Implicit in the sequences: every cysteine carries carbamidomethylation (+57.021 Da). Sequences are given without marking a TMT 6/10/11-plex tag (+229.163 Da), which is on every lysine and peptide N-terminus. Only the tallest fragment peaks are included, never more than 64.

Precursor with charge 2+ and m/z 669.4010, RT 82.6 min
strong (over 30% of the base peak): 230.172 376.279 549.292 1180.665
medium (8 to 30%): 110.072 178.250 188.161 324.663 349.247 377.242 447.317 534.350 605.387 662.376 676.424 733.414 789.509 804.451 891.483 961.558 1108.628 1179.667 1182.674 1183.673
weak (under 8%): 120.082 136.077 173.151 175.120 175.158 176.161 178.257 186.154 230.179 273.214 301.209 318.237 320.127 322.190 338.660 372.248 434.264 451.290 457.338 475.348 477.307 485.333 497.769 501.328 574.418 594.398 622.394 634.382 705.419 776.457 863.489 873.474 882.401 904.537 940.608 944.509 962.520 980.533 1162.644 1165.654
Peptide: FGDIAASAK
Assignment confidence: 0.99
Competing matches: none
PTMs: only the fixed ones
Theoretical neutral mass: 1336.7756 Da
Precursor mass error: +8.8 ppm
Backbone bonds with an ion: 8 of 8
From protein: RNA binding S1 domain protein (Dhaf_1388, B8G2C6)
Residues: 185-193
Protein's organism: Desulfitobacterium hafniense
Measured neutral mass: 1336.787 Da
Residues the ladder does not order: none
Fragment matches: 376.279 is y1; 447.317 is y2; 534.350 is y3; 605.387 is y4; 676.424 is y5; 789.509 is y6; 904.537 is y7; 961.558 is y8; 377.242 is b1; 434.264 is b2; 549.292 is b3; 662.376 is b4; 733.414 is b5; 804.451 is b6; 891.483 is b7; 962.520 is b8; 873.474 is b7-H2O; 944.509 is b8-H2O; 349.247 is a1; 634.382 is a4; 705.419 is a5; 776.457 is a6; 863.489 is a7; 120.082 is imm F; 230.172 is intact tag

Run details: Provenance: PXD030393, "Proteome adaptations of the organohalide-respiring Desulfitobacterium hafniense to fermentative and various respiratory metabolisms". Sample origin: Desulfitobacterium hafniense DCB-2. Recorded for this sample: strain: DCB-2; material: cells; extract: OFF-Gel peptide fraction; fraction: 05. Digestion: trypsin. How were the spectra acquired? On Orbitrap Fusion Lumos, using HCD.